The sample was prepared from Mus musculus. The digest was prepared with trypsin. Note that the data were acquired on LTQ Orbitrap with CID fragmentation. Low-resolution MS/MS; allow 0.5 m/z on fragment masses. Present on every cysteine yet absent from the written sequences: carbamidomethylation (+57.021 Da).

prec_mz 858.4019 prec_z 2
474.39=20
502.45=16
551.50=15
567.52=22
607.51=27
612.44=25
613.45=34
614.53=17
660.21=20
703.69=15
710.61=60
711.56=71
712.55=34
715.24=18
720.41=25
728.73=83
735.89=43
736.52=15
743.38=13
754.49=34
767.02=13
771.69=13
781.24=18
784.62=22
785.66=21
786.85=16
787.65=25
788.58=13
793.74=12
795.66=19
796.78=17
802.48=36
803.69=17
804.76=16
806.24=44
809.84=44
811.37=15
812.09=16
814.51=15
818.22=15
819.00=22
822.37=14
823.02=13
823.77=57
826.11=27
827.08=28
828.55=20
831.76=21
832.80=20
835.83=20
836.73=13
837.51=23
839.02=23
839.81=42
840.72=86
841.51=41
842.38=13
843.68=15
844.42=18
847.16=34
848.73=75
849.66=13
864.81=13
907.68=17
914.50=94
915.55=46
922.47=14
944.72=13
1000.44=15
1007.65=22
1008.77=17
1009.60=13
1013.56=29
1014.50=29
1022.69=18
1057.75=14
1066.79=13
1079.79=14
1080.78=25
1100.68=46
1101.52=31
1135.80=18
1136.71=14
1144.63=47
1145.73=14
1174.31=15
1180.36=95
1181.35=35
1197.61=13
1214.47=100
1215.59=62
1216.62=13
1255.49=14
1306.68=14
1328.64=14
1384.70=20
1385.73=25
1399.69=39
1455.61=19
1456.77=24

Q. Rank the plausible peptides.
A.
- LFAGINSVCFDEESK | 0.99

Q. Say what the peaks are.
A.
- 1214.47: y10
- 914.50: y7
- 728.73: y13²⁺
- 1215.59: y10 isotope
- 1100.68: y9
- 915.55: y7 isotope
- 802.48: b8
- 754.49: y6
- 1101.52: y9 isotope
- 1013.56: y8
- 607.51: y5
- 784.62: b8-H2O
- 1384.70: y12
- 474.39: a5 or y4-H2O
- 1455.61: y13
- 502.45: b5
- 703.69: b7